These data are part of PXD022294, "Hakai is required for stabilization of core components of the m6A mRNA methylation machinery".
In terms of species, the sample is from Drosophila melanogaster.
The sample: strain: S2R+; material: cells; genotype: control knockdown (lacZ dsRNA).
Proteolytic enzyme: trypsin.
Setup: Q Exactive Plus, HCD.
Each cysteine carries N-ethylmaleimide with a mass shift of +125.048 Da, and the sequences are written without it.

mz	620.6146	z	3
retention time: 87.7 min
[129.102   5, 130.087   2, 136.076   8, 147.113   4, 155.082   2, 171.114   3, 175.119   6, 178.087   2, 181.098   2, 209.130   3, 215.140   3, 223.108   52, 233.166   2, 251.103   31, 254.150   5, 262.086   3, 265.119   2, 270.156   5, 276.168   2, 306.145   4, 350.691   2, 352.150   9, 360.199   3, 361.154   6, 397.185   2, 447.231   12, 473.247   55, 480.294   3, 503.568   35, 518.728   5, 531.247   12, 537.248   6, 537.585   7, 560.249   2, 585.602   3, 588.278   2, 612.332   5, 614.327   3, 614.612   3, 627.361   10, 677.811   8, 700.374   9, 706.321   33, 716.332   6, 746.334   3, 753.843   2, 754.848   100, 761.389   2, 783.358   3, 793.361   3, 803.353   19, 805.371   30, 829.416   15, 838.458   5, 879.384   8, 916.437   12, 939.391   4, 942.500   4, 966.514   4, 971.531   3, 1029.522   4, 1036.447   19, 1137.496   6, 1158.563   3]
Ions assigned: 175.119 -> y1, 473.247 -> y4, 588.278 -> y5, 716.332 -> y6, 677.811 -> y11^2, 706.321 -> y12^2, 754.848 -> y13^2, 503.568 -> y13^3, 805.371 -> y14^2, 537.248 -> y14^3, 251.103 -> b2, 352.150 -> b3, 746.334 -> y13-NH3^2, 223.108 -> a2, 614.612 -> precursor-H2O^3, 155.082 -> PG internal, 265.119 -> YT internal, 136.076 -> imm Y, 537.585 -> y14^3 13C
Putative peptide: SYTPGGFRYDQDPNSR
Probability correct: 99%
Elemental formula: C80H114N24O28
Precursor error: -0.8 ppm
Cleavages seen: 8 of 15
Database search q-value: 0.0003
Protein: Protein 4.1 homolog (cora, Q9V8R9)
Residues: 571-586
Protein's organism: Drosophila melanogaster
Neutral mass: 1858.822 Da